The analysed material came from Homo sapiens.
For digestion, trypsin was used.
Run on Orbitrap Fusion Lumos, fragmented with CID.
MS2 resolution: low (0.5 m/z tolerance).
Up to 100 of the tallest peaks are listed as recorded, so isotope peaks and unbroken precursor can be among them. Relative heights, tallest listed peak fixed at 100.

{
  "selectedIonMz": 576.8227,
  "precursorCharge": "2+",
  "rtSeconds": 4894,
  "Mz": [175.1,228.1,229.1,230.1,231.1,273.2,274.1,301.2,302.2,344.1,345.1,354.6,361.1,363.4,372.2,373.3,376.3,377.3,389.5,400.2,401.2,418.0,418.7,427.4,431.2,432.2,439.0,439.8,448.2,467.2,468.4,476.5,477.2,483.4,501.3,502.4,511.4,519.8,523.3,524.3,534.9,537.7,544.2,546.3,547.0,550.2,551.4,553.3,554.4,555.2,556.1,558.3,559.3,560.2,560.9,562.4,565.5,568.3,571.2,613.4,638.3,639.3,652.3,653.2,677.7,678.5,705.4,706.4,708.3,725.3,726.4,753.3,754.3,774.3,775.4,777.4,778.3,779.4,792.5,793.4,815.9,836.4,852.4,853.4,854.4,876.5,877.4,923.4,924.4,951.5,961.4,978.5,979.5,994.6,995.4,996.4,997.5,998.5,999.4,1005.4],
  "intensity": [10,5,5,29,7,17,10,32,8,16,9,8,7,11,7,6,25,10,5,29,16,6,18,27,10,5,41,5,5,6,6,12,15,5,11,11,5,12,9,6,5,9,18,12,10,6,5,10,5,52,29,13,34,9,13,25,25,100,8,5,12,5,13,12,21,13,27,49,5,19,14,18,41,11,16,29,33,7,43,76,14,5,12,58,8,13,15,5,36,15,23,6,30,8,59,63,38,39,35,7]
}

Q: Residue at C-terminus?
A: R, arginine.

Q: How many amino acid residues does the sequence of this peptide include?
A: 8 residues in total.

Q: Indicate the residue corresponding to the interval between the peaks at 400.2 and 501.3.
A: The two peaks differ by 101.1; this matches threonine (T), residue mass 101.0.

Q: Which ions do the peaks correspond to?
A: 175.1 y1, 361.1 y2, 448.2 y3, 652.3 y5, 753.3 y6, 852.4 y7, 301.2 b1, 400.2 b2, 501.3 b3, 558.3 b4, 705.4 b5, 792.5 b6, 978.5 b7, 344.1 y2-NH3, 431.2 y3-NH3, 483.4 b3-H2O, 774.3 b6-H2O, 273.2 a1, 372.2 a2

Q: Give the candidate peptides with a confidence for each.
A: {"[+229.1629]-AVTGFSWR": 0.98}